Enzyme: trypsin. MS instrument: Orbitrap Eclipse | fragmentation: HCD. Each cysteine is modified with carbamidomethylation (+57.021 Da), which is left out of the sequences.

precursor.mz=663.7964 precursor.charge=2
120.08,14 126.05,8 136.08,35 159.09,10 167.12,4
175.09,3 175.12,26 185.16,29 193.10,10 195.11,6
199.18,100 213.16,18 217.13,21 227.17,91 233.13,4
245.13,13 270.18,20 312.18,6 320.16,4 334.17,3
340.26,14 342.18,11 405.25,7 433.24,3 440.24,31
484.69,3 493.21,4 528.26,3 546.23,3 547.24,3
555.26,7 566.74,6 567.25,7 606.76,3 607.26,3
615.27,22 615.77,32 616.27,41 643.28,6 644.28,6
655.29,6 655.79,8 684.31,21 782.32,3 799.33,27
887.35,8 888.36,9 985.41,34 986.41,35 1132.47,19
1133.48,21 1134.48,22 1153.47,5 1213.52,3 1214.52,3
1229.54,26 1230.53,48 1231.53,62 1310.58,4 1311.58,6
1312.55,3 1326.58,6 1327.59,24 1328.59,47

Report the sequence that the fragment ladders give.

Neutral precursor mass: 1325.578 Da, from m/z 663.7964 at charge 2+.

The y ladder begins at 19.018 (water plus a proton) and is read from the C-terminus:
y1 175.12: +156.10 = R
y2 312.18: +137.06 = H
y3 440.24: +128.06 = Q
y4 555.26: +115.02 = D
y5 684.31: +129.05 = E
y6 799.33: +115.02 = D
y7 985.41: +186.08 = W
y8 1132.47: +147.06 = F
y9 1229.54: +97.07 = P
MH+ minus the last y ion: 97.05 = P

From a start of one proton (1.007), the b ions read from the N-terminal end:
b2 195.11: +194.10 = possibly P + P
b3 342.18: +147.07 = F
b4 528.26: +186.08 = W
b5 643.28: +115.02 = D
b7 887.35: +244.07 = maybe D + E, or M(+15.99) + P; order not shown
Last b ion to MH+ minus water: 421.22 = a gap, left open

The matched peptide reads PPFWDEDQHR and has a calculated mass of 1325.579 Da.

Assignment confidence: 99%
Fragment assignments:
- y1, 175.12
- y2, 312.18
- y3, 440.24
- y4, 555.26
- y5, 684.31
- y6, 799.33
- y7, 985.41
- y7²⁺, 493.21
- y8, 1132.47
- y8²⁺, 566.74
- y9, 1229.54
- y9²⁺, 615.27
- b2, 195.11
- b3, 342.18
- b4, 528.26
- b5, 643.28
- b7, 887.35
- y7-NH3²⁺, 484.69
- y9-NH3²⁺, 606.76
- a2, 167.12
- parent, 1326.58
- int. PFWD, 546.23
- Imm-F, 120.08
- Imm-W, 159.09
- y8²⁺ M+1, 567.25
- y9-NH3²⁺ M+1, 607.26
- y9²⁺ M+1, 615.77
- y9²⁺ M+2, 616.27
- y7 M+1, 986.41
- y8 M+1, 1133.48
- y8 M+2, 1134.48